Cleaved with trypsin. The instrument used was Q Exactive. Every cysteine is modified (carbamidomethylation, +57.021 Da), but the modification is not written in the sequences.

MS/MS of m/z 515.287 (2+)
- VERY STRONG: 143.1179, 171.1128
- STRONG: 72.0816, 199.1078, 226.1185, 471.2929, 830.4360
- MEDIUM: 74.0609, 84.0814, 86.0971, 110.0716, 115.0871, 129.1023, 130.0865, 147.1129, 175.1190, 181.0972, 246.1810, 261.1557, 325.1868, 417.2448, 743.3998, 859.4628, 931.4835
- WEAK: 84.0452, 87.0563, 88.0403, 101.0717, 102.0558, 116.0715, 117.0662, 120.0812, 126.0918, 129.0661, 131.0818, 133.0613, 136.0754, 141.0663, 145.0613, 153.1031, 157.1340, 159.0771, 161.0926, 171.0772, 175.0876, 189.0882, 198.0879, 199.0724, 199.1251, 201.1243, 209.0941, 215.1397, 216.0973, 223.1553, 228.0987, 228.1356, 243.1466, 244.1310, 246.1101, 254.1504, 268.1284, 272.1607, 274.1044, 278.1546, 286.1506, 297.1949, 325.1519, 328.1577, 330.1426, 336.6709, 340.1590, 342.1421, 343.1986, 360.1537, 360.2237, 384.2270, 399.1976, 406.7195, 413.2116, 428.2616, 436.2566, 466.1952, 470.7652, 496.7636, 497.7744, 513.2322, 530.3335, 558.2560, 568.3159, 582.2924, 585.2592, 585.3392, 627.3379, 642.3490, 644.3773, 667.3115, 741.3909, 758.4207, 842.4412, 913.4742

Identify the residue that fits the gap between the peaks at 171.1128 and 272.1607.
Subtraction gives 101.0479, which matches the residue mass of threonine (T) (101.0477).

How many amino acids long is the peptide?
The peptide is 10 residues long.

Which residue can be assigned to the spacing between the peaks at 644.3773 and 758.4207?
With a residue mass of 114.0429, asparagine (N) matches the gap of 114.0434.

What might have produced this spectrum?
AVTNNLGVNK - near certain

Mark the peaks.
147.1129	y1
261.1557	y2
360.2237	y3
417.2448	y4
530.3335	y5
644.3773	y6
758.4207	y7
859.4628	y8
171.1128	b2
272.1607	b3
129.1023	y1-H2O
130.0865	y1-NH3
243.1466	y2-H2O
244.1310	y2-NH3
343.1986	y3-NH3
741.3909	y7-NH3
842.4412	y8-NH3
470.7652	y9-H2O(2+)
153.1031	b2-H2O
254.1504	b3-H2O
143.1179	a2
198.0879	internal TN-H2O
201.1243	internal VT
216.0973	internal TN
228.1356	internal NL
330.1426	internal TNN
384.2270	internal NLGV
399.1976	internal NNLG
72.0816	imm V
74.0609	imm T
84.0814	imm K-NH3
86.0971	imm L/I
87.0563	imm N

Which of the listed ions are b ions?
b2 and b3.

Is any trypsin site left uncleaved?
The peptide contains none.